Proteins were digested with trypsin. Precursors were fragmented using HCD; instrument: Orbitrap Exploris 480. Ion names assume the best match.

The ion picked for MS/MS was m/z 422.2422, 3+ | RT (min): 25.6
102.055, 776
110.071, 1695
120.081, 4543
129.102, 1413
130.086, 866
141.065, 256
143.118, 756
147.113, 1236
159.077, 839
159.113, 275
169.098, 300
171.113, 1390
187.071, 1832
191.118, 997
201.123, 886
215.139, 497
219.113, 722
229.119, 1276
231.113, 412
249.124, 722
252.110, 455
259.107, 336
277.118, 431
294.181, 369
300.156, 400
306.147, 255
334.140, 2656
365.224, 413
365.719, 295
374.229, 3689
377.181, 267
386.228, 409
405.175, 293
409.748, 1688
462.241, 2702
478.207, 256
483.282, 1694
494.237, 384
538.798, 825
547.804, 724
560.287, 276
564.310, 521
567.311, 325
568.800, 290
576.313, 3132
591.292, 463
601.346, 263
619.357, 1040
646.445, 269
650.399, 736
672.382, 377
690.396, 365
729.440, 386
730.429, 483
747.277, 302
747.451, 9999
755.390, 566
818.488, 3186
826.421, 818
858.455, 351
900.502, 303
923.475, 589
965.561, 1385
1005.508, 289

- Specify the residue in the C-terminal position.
  K = lysine.

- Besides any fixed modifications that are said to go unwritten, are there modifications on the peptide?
  No modification to report.

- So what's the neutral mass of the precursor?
  In daltons, 1263.705, from (m/z − 1.00728) × 3.

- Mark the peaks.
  {"y1 +K": 147.11, "y2 +F": 294.18, "y5 +TRV": 650.40, "y6 +P": 747.45, "y6^2": 374.23, "y7 +A": 818.49, "y7^2": 409.75, "y8 +F": 965.56, "y8^2": 483.28, "y9^2 +E": 547.80, "y10^2 +G": 576.31, "b2 +LG": 171.11, "b3 +E": 300.16, "y1-H2O": 129.10, "y1-NH3": 130.09, "y6-H2O": 729.44, "y6-NH3": 730.43, "y6-H2O^2": 365.22, "y6-NH3^2": 365.72, "y9-H2O^2": 538.80, "y10-H2O^2": 567.31, "a2": 143.12, "internal GE-CO": 159.08, "internal AP": 169.10, "internal GE": 187.07, "internal FA-CO": 191.12, "internal FA": 219.11, "internal EF-CO": 249.12, "internal EF-H2O": 259.11, "internal EF": 277.12, "internal GEF": 334.14, "internal GEFA": 405.18, "internal PTRVF": 601.35, "E immonium": 102.06, "F immonium": 120.08}

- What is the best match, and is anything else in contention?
  LGEFAPTRVFK
Match probability: 99%
Other contenders: none found

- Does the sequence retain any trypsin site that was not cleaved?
  missed=1; after R8.